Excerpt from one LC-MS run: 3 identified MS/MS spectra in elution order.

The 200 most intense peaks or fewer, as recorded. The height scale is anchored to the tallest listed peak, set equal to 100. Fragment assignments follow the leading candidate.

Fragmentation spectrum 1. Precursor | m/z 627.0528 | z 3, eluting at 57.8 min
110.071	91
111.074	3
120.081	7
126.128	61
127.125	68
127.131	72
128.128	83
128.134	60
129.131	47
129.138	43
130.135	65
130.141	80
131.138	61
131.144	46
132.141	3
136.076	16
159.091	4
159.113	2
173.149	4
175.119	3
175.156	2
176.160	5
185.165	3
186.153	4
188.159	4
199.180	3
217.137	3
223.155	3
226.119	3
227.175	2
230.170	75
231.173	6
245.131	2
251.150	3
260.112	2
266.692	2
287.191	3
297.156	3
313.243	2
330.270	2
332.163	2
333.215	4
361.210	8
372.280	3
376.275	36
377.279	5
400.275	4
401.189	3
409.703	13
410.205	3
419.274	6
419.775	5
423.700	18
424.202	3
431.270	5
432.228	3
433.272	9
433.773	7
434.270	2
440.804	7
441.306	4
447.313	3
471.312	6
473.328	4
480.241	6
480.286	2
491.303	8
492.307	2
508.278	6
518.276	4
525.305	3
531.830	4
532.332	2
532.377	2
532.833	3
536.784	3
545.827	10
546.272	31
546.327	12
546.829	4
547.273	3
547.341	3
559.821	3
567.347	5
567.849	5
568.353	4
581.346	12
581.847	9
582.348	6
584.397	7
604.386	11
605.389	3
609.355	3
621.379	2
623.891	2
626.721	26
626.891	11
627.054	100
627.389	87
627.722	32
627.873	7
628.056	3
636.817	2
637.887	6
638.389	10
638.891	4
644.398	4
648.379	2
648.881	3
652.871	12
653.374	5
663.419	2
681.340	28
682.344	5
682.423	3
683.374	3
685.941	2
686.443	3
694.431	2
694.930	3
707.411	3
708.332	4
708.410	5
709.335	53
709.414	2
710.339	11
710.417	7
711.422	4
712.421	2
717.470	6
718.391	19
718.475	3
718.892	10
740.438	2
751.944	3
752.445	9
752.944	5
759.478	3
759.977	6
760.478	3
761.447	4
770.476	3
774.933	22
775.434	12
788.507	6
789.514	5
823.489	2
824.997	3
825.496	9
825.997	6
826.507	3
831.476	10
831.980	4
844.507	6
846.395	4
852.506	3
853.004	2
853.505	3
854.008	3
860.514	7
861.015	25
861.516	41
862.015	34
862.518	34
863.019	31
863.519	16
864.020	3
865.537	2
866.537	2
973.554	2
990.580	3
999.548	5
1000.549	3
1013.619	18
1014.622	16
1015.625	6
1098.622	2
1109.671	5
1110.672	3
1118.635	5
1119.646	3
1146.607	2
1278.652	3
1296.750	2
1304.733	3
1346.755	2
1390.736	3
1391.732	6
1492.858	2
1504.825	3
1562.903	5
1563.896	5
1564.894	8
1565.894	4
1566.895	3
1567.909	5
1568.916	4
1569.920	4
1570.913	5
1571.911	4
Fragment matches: y1 = 376.28 | y2 = 491.30 | y3 = 604.39 | y4 = 717.47 | y5 = 788.51 | y7 = 1013.62 | y8 2+ = 685.94 | y9 2+ = 759.48 | b1 = 361.21 | b2 = 508.28 | b3 = 865.54 | b3 2+ = 433.27 | b5 2+ = 545.83 | b6 2+ = 581.35 | b7 2+ = 637.89 | b8 2+ = 694.43 | b9 2+ = 751.94 | a1 = 333.22 | a2 = 480.29 | precursor 3+ = 626.72 | immonium F = 120.08 | whole tag = 230.17 | reporter = 126.13 | reporter = 127.13 | reporter = 127.13 | reporter = 128.13 | reporter = 128.13 | reporter = 129.13 | reporter = 129.14 | reporter = 130.14 | reporter = 130.14 | reporter = 131.14 | reporter = 131.14 | reporter M+1 = 132.14 | whole tag M+1 = 231.17 | y1 M+1 = 377.28 | b3 2+ M+1 = 433.77 | b3 2+ M+2 = 434.27 | y2 M+1 = 492.31 | b5 2+ M+1 = 546.33 | b5 2+ M+2 = 546.83 | b6 2+ M+1 = 581.85 | b6 2+ M+2 = 582.35 | y3 M+1 = 605.39 | precursor 3+ M+1 = 627.05 | precursor 3+ M+2 = 627.39 | precursor 3+ M+3 = 627.72 | b7 2+ M+1 = 638.39 | b7 2+ M+2 = 638.89 | y8 2+ M+1 = 686.44 | b8 2+ M+1 = 694.93 | y4 M+1 = 718.48 | b9 2+ M+1 = 752.45 | b9 2+ M+2 = 752.94 | y9 2+ M+1 = 759.98 | y9 2+ M+2 = 760.48 | y5 M+1 = 789.51 | b3 M+1 = 866.54 | y7 M+1 = 1014.62 | y7 M+2 = 1015.63
Shortlist: {"(+229.16)-MFK(+229.16)PQALLDK(+229.16) with an M+1 precursor": "85%"}
Monoisotopic mass: 1877.1417 Da | Explained intensity: 57% | Observed mass: 1878.137 Da (M+1 peak)
Looks chimeric with: (+229.16)-DSNYHLLMSVQESLERK(+229.16) (4+), giving b2 = 432.23 | y2 = 532.38 | b3 = 546.27 | b4 = 709.34 | b5 = 846.40 | y6 = 990.58 | y7 = 1118.64 | y9 = 1304.73

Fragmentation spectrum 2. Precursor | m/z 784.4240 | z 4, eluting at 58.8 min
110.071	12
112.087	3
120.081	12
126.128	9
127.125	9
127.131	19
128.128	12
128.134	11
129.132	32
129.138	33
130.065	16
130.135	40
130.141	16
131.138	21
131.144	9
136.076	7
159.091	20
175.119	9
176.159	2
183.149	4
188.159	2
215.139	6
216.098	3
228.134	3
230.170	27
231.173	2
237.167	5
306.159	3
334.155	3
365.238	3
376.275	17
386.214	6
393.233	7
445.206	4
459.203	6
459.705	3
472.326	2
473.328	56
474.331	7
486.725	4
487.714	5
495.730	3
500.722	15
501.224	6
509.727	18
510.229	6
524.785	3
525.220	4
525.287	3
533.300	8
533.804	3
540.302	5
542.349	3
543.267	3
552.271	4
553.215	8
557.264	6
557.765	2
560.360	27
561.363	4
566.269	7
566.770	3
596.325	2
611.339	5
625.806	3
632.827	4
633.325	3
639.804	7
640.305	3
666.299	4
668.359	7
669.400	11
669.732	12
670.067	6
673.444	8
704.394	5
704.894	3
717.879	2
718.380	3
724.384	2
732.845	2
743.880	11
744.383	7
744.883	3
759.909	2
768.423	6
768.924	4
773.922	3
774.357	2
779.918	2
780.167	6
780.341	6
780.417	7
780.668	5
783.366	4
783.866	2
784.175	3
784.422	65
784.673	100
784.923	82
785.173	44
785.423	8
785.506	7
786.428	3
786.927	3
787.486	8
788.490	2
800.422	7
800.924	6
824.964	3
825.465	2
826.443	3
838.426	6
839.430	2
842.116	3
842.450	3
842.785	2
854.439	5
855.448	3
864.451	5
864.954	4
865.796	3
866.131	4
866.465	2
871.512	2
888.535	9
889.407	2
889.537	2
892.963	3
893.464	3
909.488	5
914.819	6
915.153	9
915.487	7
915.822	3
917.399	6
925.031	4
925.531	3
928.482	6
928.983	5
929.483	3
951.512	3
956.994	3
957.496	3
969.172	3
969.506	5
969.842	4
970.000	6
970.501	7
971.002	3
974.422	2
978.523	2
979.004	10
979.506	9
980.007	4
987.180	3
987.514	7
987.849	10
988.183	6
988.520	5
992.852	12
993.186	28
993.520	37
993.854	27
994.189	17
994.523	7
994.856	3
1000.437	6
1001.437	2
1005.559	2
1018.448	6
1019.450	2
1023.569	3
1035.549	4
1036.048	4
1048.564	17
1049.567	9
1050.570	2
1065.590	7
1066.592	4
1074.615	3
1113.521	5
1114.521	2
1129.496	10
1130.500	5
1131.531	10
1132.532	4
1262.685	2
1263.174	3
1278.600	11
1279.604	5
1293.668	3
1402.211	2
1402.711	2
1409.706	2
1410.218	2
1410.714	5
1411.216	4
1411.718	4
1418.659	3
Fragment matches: y1 = 175.12 | y3 = 386.21 | y9 = 1065.59 | y9 2+ = 533.30 | y13 2+ = 704.39 | y14 2+ = 768.42 | y15 2+ = 824.96 | y16 3+ = 669.40 | y20 3+ = 842.12 | y21 3+ = 865.80 | y22 3+ = 914.82 | b1 = 393.23 | b2 = 540.30 | b3 = 611.34 | b4 = 668.36 | b5 = 854.44 | b7 = 1129.50 | b8 2+ = 743.88 | b9 2+ = 800.42 | b10 2+ = 864.45 | b11 2+ = 892.96 | b12 2+ = 928.48 | b13 2+ = 979.00 | b14 2+ = 1035.55 | y4-NH3 = 525.29 | y5-NH3 = 596.33 | y6-NH3 = 724.38 | y7-NH3 = 838.43 | y8-NH3 = 951.51 | y9-NH3 = 1048.56 | y9-NH3 2+ = 524.79 | y14-NH3 2+ = 759.91 | a1 = 365.24 | a5 = 826.44 | precursor-H2O 4+ = 779.92 | precursor-NH3 4+ = 780.17 | precursor 4+ = 784.42 | internal C(+57.02)DK(+229.16) = 633.33 | immonium R-NH3 = 112.09 | immonium F = 120.08 | immonium Y = 136.08 | immonium W = 159.09 | whole tag = 230.17 | reporter = 126.13 | reporter = 127.13 | reporter = 127.13 | reporter = 128.13 | reporter = 128.13 | reporter = 129.13 | reporter = 129.14 | reporter = 130.14 | reporter = 130.14 | reporter = 131.14 | reporter = 131.14 | whole tag M+1 = 231.17 | y9 2+ M+1 = 533.80 | y16 3+ M+1 = 669.73 | y16 3+ M+2 = 670.07 | y13 2+ M+1 = 704.89 | b8 2+ M+1 = 744.38 | b8 2+ M+2 = 744.88 | y14 2+ M+1 = 768.92 | precursor-NH3 4+ M+1 = 780.42 | precursor-NH3 4+ M+2 = 780.67 | precursor 4+ M+1 = 784.67 | precursor 4+ M+2 = 784.92 | precursor 4+ M+3 = 785.17 | b9 2+ M+1 = 800.92 | y15 2+ M+1 = 825.47 | y7-NH3 M+1 = 839.43 | y20 3+ M+1 = 842.45 | y20 3+ M+2 = 842.79 | b5 M+1 = 855.45 | b10 2+ M+1 = 864.95 | y21 3+ M+1 = 866.13 | y21 3+ M+2 = 866.47 | b11 2+ M+1 = 893.46 | y22 3+ M+1 = 915.15 | y22 3+ M+2 = 915.49 | y22 3+ M+3 = 915.82 | b12 2+ M+1 = 928.98 | b12 2+ M+2 = 929.48 | b13 2+ M+1 = 979.51 | b13 2+ M+2 = 980.01 | b14 2+ M+1 = 1036.05 | y9-NH3 M+1 = 1049.57 | y9-NH3 M+2 = 1050.57 | y9 M+1 = 1066.59 | b7 M+1 = 1130.50
Shortlist: {"(+229.16)-YFAGWC(+57.02)DK(+229.16)IQGATIPINQARPNR": "99%"}
Monoisotopic mass: 3133.6649 Da | Explained intensity: 57% | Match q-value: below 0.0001 | Protein match: Cytosolic 10-formyltetrahydrofolate dehydrogenase (Aldh1l1, Q8R0Y6) | Protein positions: 532-554 | Observed mass: 3133.667 Da

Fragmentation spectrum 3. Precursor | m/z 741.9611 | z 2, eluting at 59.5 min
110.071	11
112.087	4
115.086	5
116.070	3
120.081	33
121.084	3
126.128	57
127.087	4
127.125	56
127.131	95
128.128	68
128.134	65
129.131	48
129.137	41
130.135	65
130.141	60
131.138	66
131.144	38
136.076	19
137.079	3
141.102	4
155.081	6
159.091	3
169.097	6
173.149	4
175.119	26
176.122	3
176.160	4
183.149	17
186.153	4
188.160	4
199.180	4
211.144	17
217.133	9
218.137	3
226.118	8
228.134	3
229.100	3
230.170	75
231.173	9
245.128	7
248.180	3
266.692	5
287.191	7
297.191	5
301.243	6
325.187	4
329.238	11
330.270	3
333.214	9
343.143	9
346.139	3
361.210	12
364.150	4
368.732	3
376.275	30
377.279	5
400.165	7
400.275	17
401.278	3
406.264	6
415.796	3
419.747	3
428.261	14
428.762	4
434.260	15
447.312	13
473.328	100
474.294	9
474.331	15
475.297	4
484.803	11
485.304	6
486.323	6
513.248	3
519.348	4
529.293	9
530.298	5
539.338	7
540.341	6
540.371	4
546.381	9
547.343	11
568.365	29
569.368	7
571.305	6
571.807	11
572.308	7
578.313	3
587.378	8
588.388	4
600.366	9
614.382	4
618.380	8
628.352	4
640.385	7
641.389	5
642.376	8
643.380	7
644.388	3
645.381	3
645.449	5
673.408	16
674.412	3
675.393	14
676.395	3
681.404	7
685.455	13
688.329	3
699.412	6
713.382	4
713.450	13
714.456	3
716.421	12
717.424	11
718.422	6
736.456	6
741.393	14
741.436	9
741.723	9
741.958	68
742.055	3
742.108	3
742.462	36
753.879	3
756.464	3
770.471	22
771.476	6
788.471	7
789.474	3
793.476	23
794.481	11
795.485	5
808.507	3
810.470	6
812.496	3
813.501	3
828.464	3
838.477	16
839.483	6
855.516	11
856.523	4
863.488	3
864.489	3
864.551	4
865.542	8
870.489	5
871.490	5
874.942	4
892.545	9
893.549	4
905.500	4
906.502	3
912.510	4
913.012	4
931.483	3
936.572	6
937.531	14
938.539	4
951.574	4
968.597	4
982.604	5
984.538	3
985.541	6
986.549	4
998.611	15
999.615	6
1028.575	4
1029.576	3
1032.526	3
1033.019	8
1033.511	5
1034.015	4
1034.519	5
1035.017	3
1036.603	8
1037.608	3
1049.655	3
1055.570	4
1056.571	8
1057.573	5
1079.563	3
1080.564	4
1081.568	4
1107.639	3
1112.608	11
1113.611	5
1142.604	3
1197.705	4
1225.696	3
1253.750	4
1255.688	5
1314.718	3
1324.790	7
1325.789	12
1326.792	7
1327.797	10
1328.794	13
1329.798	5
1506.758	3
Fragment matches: y1 = 376.28 | y2 = 447.31 | y3 = 546.38 | y4 = 645.45 | y5 = 808.51 | y7 = 936.57 | y8 = 1049.66 | b1 = 287.19 | b2 = 434.26 | b3 = 547.34 | b4 = 618.38 | b7 = 937.53 | b8 = 1036.60 | b9 = 1107.64 | b4-H2O = 600.37 | a2 = 406.26 | a3 = 519.35 | precursor 2+ = 741.96 | immonium F = 120.08 | immonium Y = 136.08 | whole tag = 230.17 | reporter = 126.13 | reporter = 127.13 | reporter = 127.13 | reporter = 128.13 | reporter = 128.13 | reporter = 129.13 | reporter = 129.14 | reporter = 130.14 | reporter = 130.14 | reporter = 131.14 | reporter = 131.14 | immonium F M+1 = 121.08 | immonium Y M+1 = 137.08 | whole tag M+1 = 231.17 | y1 M+1 = 377.28 | precursor 2+ M+1 = 742.46 | b7 M+1 = 938.54 | b8 M+1 = 1037.61
Shortlist: {"(+229.16)-GFLAGYVVAK(+229.16)": "99%"}
Monoisotopic mass: 1481.9012 Da | Explained intensity: 48% | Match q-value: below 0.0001 | Protein match: Predicted gene, 58354 (Gm58354, A0AAQ4VMW9) | Protein positions: 50-59 | Observed mass: 1481.908 Da
Looks chimeric with: (+229.16)-MLLEFTDTSYEEK(+229.16)R (3+), giving y1 = 175.12 | b2 = 474.29 | b3 = 587.38 | b4 = 716.42 | b5 = 863.49 | b7 = 1079.56

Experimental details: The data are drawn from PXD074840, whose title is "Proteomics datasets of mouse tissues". The material is from Mus musculus. Sample conditions: strain: C57BL/6N; sex: male and female mixed in TMT set. The protease used was trypsin. Instrument used: Orbitrap Exploris 240. Fragmentation used: HCD.